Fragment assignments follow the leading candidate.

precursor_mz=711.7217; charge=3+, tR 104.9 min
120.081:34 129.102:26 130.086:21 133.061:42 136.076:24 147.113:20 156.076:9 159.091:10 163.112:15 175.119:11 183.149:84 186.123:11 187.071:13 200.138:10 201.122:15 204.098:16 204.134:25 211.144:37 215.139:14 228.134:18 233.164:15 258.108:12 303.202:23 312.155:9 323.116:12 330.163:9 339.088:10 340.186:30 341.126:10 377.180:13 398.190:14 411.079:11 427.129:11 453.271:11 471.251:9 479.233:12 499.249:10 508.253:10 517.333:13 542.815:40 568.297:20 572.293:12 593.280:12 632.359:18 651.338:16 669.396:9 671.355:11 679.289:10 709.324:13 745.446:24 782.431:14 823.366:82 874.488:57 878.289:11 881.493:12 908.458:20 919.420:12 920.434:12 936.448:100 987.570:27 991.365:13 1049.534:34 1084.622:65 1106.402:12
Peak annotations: y1 147.113 | y2 204.134 | y3 303.202 | y5 517.333 | y6 632.359 | y7 745.446 | y8 874.488 | y9 987.570 | y10 1084.622 | y10^2+ 542.815 | b2 228.134 | b4 479.233 | b5 593.280 | b7 823.366 | b8 936.448 | b9 1049.534 | y1-H2O 129.102 | y1-NH3 130.086 | y2-H2O 186.123 | b8-NH3 919.420 | a2 200.138 | a8 908.458 | internal LP-CO 183.149 | internal LP 211.144 | internal TL 215.139 | internal LDT-H2O 312.155 | internal LDT 330.163 | internal PIE 340.186 | internal ELLP 453.271 | internal PIELD 568.297
Suggested sequence: NINHNTELLPIELDTLVGK
How sure: 0.99
Mass error: -2.1 ppm | Matched intensity: 65% | Bonds covered: 14 of 18 | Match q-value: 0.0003 | Protein match: TGF-beta receptor type-2 (TGFBR2, P37173) | Neutral mass: 2132.143 Da | Cleavage: one end was not made by the enzyme

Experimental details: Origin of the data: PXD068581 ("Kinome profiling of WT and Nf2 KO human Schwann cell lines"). Taxonomy: Homo sapiens. Kinome profiling of an immortalized human Schwann cell line (02.3 2lambda) comparing a control line with three NF2 knockout clones generated by CRISPR-Cas9, to find kinases altered by NF2 loss in schwannoma models. Kinases were enriched by multiplexed inhibitor beads and measured by LC-MS/MS. Recorded for this sample: strain: hTERT ipn02.3 2lambda Schwann cell line; material: cultured Schwann cells; genotype: NF2 knockout; clone: NF2 knockout clone 3; medium: DMEM with 10% fetal bovine serum; extract: multiplexed kinase inhibitor bead (MIB) enrichment. The sample was digested using trypsin. Spectra were acquired by HCD fragmentation; the instrument was Q Exactive HF.